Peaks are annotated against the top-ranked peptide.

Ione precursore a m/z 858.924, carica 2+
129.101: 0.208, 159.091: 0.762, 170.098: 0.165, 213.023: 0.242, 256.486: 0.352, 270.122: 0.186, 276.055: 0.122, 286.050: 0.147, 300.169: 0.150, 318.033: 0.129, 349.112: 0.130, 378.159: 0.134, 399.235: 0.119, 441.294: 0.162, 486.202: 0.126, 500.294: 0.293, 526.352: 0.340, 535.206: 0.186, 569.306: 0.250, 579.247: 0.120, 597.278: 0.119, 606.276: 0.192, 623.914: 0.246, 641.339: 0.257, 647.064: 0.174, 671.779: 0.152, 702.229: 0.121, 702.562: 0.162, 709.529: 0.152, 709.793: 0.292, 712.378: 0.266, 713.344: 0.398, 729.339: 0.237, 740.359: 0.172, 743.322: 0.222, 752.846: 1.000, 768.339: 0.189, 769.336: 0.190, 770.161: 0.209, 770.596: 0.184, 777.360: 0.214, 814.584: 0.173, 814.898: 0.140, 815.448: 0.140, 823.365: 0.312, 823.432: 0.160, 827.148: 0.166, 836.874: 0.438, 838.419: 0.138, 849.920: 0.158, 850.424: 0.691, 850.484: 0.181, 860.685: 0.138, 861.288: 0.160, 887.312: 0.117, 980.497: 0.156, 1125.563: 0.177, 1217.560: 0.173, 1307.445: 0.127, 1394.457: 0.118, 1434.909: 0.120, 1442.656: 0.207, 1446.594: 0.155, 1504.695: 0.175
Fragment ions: none
Suggested sequence: unassigned
Neutral mass: 1715.833 Da

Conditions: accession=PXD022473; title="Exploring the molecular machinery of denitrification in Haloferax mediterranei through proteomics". The material is from Haloferax mediterranei ATCC 33500. Experimental condition: strain: R-4 (ATCC 33500); material: membrane fraction (detergent micelles); genotype: wild type; treatment: anaerobic with 50 mM nitrate (denitrifying); time: 6 days anaerobic incubation; medium: 20% salt water with 0.5% yeast extract; extract: Triton X-100 solubilised membrane proteins; method: reversed-phase peptide LC, positive ESI QTOF, Auto MS/MS. The proteins had been digested by trypsin. How were the ions fragmented? By CID.